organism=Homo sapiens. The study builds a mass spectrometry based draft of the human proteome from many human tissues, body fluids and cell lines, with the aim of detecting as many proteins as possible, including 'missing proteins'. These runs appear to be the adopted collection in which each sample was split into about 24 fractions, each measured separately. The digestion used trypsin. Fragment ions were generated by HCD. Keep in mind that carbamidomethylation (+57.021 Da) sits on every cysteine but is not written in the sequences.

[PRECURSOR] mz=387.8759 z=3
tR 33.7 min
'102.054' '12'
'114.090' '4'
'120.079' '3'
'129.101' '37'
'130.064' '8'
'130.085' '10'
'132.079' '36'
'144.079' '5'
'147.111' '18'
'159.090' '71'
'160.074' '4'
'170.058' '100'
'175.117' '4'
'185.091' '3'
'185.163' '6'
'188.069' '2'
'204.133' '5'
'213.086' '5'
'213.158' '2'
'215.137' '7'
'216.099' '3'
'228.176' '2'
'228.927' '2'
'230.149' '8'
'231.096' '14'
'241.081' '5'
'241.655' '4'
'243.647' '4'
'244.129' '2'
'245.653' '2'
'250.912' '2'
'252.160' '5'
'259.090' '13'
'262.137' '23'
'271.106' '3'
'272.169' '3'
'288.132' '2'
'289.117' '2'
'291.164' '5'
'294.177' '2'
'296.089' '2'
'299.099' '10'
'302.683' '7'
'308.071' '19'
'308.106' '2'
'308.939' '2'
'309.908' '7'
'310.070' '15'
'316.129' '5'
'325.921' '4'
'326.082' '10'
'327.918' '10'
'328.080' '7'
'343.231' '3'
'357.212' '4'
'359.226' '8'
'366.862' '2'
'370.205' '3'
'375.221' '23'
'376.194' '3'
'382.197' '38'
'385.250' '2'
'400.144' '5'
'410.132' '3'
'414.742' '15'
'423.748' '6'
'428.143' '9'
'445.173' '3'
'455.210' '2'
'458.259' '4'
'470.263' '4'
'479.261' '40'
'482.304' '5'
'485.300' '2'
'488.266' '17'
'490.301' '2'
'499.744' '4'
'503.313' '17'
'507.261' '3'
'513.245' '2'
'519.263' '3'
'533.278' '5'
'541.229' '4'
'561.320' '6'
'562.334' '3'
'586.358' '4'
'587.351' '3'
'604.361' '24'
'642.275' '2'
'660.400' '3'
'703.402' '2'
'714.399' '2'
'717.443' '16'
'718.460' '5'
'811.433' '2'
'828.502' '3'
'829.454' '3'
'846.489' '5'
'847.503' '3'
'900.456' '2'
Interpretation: WEELTKLDK - secure, 99%
Modified residues: none
Elemental formula: C53H84N12O17
Backbone bonds with an ion: 8 of 8
Protein match: Synemin (SYNM, O15061)
Order taken from the database: none
Peak annotations:
159.090: immonium W
479.261: y8-H2O^2
382.197: p-NH3^3
129.101: y1-H2O
604.361: y5
375.221: y3
262.137: y2
147.111: y1
488.266: y8^2
503.313: y4
717.443: y6
414.742: y7-H2O^2
231.096: internal-EE-CO
259.090: internal-EE
102.054: immonium E
130.085: y1-NH3
359.226: y6^2
230.149: internal-TK
215.137: internal-LT
302.683: y5^2
423.748: y7^2
316.129: b2
846.489: y7
241.081: internal-EE-H2O
252.160: y4^2
586.358: y5-H2O
458.259: internal-TKLD
243.647: y4-NH3^2
499.744: b8-NH3^2
357.212: y3-H2O
445.173: b3
829.454: y7-NH3
343.231: internal-LTK
244.129: y2-H2O
288.132: a2
485.300: y4-H2O